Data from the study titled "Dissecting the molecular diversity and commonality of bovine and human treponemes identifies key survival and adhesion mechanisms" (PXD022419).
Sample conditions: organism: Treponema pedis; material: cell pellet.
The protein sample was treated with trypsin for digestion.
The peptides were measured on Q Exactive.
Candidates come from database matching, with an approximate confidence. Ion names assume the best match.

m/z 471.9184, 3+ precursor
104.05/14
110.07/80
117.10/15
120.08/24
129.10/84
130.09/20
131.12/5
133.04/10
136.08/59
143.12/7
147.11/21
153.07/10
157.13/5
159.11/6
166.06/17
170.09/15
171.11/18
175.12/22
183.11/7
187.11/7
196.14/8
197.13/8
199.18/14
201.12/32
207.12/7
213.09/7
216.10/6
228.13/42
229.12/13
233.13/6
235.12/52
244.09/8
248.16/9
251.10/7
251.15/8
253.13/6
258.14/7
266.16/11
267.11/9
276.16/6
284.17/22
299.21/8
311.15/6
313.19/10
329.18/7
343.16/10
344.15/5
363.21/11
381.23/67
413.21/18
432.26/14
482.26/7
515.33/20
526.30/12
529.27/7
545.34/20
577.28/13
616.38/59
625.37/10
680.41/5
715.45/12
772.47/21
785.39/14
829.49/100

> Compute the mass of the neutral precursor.
1412.733 Da, where the mass equals 3 times (m/z − 1.00728).

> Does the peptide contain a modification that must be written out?
No, none.

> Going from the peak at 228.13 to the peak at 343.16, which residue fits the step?
The interval measures 115.03 and matches aspartate (D), residue mass 115.03.

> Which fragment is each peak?
y1 +K	147.11
y2 +H	284.17
y3 +P	381.23
y6 +SVI	680.41
b2 +VQ	228.13
b3 +D	343.16
y1-H2O	129.10
y1-NH3	130.09
y2-H2O	266.16
y3-H2O	363.21
DID internal	344.15
H immonium	110.07
Y immonium	136.08

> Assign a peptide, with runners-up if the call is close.
VQDIDYSVIPHK
Assignment confidence: 99%
Likely co-fragmented peptide: LIDDKNAVIASVR (3+, m/z 471.94): y1 175.12, y4 432.26, y5 545.34, y7 715.45, y8 829.49